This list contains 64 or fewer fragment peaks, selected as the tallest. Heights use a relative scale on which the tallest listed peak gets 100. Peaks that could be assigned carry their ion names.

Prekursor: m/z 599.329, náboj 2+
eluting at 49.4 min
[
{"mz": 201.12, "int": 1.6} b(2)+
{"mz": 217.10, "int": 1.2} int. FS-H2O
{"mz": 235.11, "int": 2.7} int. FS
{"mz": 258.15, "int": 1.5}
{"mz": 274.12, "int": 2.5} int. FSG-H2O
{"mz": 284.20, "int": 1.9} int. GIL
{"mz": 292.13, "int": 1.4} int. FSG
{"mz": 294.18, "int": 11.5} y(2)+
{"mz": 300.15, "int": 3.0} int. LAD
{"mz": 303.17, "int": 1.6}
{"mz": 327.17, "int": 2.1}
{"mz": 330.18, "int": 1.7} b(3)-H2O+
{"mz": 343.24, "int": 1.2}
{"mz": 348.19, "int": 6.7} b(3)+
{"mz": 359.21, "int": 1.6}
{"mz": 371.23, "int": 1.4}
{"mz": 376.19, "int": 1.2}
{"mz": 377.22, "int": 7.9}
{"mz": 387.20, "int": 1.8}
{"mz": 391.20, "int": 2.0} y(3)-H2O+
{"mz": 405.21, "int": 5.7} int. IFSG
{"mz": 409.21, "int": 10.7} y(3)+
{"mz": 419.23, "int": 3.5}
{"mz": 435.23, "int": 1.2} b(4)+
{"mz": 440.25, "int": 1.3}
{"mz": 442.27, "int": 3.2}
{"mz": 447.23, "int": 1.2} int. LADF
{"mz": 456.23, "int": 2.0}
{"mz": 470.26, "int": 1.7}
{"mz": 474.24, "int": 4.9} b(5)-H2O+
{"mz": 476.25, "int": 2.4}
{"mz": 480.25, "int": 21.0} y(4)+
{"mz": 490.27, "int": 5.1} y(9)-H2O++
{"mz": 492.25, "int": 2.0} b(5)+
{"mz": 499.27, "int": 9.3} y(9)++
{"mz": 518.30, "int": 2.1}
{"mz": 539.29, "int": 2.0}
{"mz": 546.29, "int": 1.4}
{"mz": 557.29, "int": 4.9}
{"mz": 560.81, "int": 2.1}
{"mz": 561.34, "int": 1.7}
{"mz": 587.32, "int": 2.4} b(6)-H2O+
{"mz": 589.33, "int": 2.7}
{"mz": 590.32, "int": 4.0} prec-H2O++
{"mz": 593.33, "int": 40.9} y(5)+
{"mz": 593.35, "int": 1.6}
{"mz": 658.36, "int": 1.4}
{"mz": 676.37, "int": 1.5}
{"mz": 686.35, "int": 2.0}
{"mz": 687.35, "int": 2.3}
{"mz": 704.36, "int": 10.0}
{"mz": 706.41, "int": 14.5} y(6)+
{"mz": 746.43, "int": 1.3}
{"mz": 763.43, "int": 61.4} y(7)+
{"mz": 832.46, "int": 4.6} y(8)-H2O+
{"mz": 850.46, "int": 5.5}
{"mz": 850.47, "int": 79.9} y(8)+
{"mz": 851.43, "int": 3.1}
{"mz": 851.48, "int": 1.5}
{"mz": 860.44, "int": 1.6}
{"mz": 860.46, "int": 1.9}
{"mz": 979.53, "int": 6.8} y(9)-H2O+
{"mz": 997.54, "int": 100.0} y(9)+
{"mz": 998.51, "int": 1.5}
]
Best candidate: SIFSGILADFK
Confidence in the match: 0.99
Elemental formula: C57H88N12O16 | Calculated mass: 1196.6441 Da | Bond coverage: 8 of 10 | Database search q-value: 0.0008 | Source protein: 4-aminobutyrate aminotransferase, mitochondrial (Abat, P61922) | Protein positions: 490-500 | Organism: Mus musculus | Precursor neutral mass: 1196.643 Da

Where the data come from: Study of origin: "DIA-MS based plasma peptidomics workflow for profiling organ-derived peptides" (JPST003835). The biological source of the sample is Mus musculus. The peptides were analyzed without enzymatic digestion. The mass spectrometer was timsTOF HT.